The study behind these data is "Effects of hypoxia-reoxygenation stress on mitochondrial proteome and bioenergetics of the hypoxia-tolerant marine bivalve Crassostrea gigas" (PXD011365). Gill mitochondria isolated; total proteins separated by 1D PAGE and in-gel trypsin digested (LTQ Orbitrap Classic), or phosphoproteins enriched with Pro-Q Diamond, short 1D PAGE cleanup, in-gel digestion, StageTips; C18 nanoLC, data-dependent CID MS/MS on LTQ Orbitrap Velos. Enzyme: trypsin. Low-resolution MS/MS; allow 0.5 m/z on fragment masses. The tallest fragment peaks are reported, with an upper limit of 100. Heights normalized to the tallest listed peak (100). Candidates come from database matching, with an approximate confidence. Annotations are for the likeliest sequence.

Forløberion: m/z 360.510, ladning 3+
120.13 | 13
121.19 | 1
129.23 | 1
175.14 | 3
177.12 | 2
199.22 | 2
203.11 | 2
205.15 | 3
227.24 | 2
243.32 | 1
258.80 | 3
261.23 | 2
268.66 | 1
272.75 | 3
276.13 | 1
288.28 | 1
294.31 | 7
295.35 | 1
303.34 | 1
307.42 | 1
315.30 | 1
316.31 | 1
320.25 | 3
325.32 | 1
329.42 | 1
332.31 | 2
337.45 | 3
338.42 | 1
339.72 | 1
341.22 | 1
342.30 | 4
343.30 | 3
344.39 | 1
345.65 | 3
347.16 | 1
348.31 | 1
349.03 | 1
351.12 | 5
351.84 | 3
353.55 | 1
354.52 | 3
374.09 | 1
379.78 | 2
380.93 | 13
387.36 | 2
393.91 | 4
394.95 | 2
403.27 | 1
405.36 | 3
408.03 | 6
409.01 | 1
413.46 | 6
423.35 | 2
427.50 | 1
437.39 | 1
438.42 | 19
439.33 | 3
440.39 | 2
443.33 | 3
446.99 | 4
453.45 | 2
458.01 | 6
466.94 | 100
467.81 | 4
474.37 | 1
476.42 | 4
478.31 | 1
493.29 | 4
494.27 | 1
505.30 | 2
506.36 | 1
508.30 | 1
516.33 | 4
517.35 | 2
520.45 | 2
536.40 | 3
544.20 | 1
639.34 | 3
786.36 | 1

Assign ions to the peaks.
120.13	immonium F
205.15	b2
272.75	b5²⁺
294.31	y2
320.25	b3
337.45	y5²⁺
380.93	y6²⁺
393.91	b7²⁺
405.36	y3-H2O
438.42	y7²⁺
466.94	y8²⁺
536.40	y4
639.34	b6-H2O

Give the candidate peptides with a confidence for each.
  FGDSHLEFK	almost certain